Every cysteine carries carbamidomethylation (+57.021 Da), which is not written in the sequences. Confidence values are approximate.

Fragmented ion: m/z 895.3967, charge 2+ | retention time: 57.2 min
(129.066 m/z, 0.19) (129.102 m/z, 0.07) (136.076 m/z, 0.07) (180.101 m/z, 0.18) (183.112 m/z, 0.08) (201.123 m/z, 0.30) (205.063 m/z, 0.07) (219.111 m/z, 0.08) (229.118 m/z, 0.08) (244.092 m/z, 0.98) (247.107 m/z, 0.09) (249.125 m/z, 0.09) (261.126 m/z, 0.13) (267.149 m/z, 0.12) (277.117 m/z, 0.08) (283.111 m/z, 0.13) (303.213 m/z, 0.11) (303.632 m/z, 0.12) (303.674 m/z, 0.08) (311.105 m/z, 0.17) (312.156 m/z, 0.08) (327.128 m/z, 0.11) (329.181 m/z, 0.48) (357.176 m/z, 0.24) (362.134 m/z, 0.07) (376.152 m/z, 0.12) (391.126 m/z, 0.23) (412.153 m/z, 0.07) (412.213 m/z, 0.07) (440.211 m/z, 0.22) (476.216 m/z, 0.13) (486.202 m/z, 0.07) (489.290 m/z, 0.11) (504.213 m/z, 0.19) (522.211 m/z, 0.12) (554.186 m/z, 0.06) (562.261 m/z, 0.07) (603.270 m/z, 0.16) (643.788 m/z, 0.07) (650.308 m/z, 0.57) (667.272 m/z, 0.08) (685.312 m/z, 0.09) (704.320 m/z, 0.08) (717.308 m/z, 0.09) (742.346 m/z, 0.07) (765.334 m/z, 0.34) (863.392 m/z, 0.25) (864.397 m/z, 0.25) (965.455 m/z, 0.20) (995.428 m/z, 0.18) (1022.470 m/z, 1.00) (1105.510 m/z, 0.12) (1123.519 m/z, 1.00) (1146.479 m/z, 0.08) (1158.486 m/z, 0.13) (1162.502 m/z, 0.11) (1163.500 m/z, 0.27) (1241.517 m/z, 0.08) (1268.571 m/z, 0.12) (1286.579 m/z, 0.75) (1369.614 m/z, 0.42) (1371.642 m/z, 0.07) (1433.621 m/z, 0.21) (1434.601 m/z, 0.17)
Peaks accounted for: no assignments
Likeliest peptide: unidentified

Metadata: Species in the dataset: Caenorhabditis elegans and Homo sapiens. The protease used was trypsin. Acquisition: HCD on Q Exactive HF.